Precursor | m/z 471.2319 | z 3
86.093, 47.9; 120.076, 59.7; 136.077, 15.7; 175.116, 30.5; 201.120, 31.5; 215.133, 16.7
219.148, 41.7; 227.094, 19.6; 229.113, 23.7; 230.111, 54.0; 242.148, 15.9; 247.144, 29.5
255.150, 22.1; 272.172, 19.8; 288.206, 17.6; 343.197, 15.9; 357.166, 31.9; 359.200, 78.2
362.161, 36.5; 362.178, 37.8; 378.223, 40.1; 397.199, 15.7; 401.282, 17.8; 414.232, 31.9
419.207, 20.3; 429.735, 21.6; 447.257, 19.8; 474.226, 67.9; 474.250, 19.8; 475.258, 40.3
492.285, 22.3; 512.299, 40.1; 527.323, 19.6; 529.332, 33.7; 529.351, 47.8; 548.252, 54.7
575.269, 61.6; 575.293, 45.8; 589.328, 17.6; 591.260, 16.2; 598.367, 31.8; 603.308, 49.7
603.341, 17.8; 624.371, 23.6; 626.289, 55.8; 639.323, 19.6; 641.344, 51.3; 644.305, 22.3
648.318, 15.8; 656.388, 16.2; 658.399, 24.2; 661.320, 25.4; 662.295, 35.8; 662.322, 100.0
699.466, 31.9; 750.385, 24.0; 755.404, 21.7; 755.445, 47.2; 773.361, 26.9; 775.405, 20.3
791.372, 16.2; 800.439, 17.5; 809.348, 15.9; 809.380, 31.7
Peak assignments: 175.116: y1 +R | 272.172: y2 +P | 359.200: y3 +S | 474.226: y4 +D | 575.269: y5 +T | 662.322: y6 +S | 809.380: y7 +F | 247.144: b2 +VF | 475.258: b4 +DL | 603.308: b5 +Q | 750.385: b6 +F | 255.150: y2-17 | 644.305: y6-18 | 791.372: y7-18 | 219.148: a2 | 447.257: a4
Best hit: VFDLQFSTDSPR
Chance of being right: 99%
Competing matches: nothing close
Molecular formula: C63H94N16O21; Theoretical neutral mass: 1410.6779 Da; Mass error: -2.9 ppm; Share of listed intensity explained: 32%; Protein: Condensin complex subunit 2 (NCAPH, Q15003); Position in protein: 72-83; Taxon: Homo sapiens; Neutral mass: 1410.674 Da; Stretches of unproven order: V1-F2, D3-L4

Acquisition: Species sampled: Homo sapiens. Sample details: strain: 414C2 induced pluripotent stem cell line; material: cells. Digestion enzyme: trypsin. Note that the instrument was TripleTOF 5600.